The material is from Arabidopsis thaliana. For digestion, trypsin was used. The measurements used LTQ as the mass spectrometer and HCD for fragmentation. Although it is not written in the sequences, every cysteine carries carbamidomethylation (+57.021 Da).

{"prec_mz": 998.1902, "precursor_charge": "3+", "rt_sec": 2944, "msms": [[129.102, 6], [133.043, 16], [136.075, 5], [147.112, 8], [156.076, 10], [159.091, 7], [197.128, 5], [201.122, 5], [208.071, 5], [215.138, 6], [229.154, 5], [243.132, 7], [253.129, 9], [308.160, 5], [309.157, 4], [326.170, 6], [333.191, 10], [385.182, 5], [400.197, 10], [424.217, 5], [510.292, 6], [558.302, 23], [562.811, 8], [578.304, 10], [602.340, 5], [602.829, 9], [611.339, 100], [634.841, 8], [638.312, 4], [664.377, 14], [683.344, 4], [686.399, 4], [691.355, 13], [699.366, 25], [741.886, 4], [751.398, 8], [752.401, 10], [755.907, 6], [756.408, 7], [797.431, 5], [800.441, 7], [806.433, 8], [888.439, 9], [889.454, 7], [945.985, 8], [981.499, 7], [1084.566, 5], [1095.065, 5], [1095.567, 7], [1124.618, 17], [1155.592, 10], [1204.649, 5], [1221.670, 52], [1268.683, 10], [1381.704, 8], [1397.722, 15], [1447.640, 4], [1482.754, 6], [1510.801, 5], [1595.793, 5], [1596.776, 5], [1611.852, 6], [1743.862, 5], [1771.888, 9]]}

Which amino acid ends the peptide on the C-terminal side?
Lysine, written K.

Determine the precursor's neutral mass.
The m/z less the proton mass (1.00728), all multiplied by 3, is 2991.549 Da.

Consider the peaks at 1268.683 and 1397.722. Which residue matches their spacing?
Observed 129.039, residue mass 129.043, matched to glutamate (E).

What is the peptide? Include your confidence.
  LSDDSTLRPVAIELTCPPNINKPQWK: confident

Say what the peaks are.
y1 (147.112) | y2 (333.191) | y4 (558.302) | y5 (686.399) | y6 (800.441) | y9 (1124.618) | y9²⁺ (562.811) | y10 (1221.670) | y10²⁺ (611.339) | y11 (1381.704) | y11²⁺ (691.355) | y12 (1482.754) | y12²⁺ (741.886) | b2 (201.122) | b8 (888.439) | b10 (1084.566) | b11 (1155.592) | b11²⁺ (578.304) | b12 (1268.683) | b12²⁺ (634.841) | b13 (1397.722) | b13²⁺ (699.366) | b14 (1510.801) | b14²⁺ (755.907) | b15 (1611.852) | b15²⁺ (806.433) | b16 (1771.888) | y1-H2O (129.102) | y10-NH3 (1204.649) | y10-NH3²⁺ (602.829) | b15-H2O²⁺ (797.431) | internal PV (197.128) | internal TL (215.138) | internal IE (243.132) | internal PPN (309.157) | internal PVAIE (510.292) | internal PPNINK (664.377) | Imm-C(cam) (133.043) | Imm-W (159.091) | b14²⁺ 13C (756.408)

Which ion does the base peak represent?
The identity of the m/z 611.339 peak is y10²⁺: the last 10 residues (PPNINKPQWK), charge 2+.

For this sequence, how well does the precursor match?
The error is 0.0 ppm relative to the theoretical m/z of 998.1902.

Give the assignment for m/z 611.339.
Assignment for m/z 611.339: y10²⁺, i.e. the last 10 residues (PPNINKPQWK), charge 2+.

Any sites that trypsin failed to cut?
There are none.